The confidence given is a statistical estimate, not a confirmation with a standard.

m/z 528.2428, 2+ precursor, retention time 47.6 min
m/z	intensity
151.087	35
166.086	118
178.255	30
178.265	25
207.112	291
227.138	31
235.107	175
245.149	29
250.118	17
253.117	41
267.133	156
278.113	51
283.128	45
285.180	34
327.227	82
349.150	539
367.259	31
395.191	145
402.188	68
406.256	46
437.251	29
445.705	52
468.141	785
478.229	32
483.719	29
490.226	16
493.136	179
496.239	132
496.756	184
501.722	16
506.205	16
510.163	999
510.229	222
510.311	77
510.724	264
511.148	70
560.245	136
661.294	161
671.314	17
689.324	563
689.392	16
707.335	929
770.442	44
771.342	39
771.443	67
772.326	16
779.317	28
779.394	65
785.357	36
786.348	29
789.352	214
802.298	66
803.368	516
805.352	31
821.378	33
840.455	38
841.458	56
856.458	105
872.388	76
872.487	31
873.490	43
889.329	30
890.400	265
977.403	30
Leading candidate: AYNPNTQTF (confidence 99%)
Modified residues: none
Theoretical neutral mass: 1054.4720 Da
Precursor mass error: -0.9 ppm
Matched intensity: 53%
Cleavages seen: 6 of 8
Source protein: DNA ligase 4 (LIG4, P49917)
Protein positions: 334-342
Organism: Homo sapiens
Fragment assignments:
* 707.335 = y6
* 689.324 = y6-H2O
* 349.150 = b3
* 803.368 = y7-H2O
* 207.112 = a2
* 890.400 = b8
* 789.352 = b7
* 235.107 = b2
* 661.294 = b6
* 267.133 = y2
* 395.191 = y3
* 560.245 = b5
* 496.239 = y4
* 166.086 = y1
* 872.388 = b8-H2O
* 278.113 = int(YN)
* 771.342 = b7-H2O
* 821.378 = y7
* 478.229 = y4-H2O
* 250.118 = int(YN-CO)
* 772.326 = b7-NH3

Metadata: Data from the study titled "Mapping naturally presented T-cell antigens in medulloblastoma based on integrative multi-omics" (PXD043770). The sample is from Homo sapiens. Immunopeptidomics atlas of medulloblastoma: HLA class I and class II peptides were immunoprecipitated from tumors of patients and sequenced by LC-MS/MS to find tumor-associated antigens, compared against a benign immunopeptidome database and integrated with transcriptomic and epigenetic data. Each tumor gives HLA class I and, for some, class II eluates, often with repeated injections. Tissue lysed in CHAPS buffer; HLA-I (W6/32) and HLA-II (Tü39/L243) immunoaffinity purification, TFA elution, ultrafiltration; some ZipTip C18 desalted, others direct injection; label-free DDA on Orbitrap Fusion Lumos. Recorded for this sample: material: brain tumor tissue; clinical group: medulloblastoma; extract: HLA class I immunoprecipitation (W6/32). The peptides were not produced by a protease digestion step. Tandem mass spectra were obtained on Orbitrap Fusion Lumos by means of CID fragmentation.